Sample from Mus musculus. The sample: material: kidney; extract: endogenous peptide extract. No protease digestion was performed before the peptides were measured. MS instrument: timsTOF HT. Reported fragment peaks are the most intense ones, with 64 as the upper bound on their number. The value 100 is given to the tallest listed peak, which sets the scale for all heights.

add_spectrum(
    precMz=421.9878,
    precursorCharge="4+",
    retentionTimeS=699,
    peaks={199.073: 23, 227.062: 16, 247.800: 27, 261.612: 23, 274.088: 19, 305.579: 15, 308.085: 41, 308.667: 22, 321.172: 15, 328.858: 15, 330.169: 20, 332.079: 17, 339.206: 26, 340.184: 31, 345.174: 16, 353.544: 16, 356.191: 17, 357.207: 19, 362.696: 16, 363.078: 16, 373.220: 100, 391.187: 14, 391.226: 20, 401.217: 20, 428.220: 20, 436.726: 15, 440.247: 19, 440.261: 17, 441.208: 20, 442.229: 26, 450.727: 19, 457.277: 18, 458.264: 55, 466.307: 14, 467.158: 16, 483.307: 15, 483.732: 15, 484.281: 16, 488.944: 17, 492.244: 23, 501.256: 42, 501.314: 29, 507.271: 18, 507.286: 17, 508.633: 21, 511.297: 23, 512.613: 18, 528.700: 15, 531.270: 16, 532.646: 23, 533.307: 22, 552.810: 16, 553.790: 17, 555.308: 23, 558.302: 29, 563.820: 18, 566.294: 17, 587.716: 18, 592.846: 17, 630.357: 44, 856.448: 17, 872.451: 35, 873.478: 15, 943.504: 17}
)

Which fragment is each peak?
373.220 = y(3) +PRT, 501.314 = y(4) +K, 630.357 = y(5) +E, 872.451 = y(7) +NQ, 436.726 = y(7)^2, 501.256 = y(8)^2 +E, 345.174 = b(3) +TDK, 458.264 = b(4) +L, 356.191 = y(3)-17, 483.307 = y(4)-18, 484.281 = y(4)-17, 428.220 = y(7)-17^2, 492.244 = y(8)-18^2, 199.073 = b(2)-18, 440.247 = b(4)-18, 511.297 = int. EKPR

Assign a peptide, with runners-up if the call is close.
{"TDKLIIENQEKPRT": 0.99}

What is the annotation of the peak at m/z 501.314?
The peak at m/z 501.314 is y(4): the last 4 residues (KPRT), charge 1+.

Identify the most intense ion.
At m/z 373.220: y(3), corresponding to the last 3 residues (PRT), charge 1+.

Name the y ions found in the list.
y3, y4, y5, y7 and y8.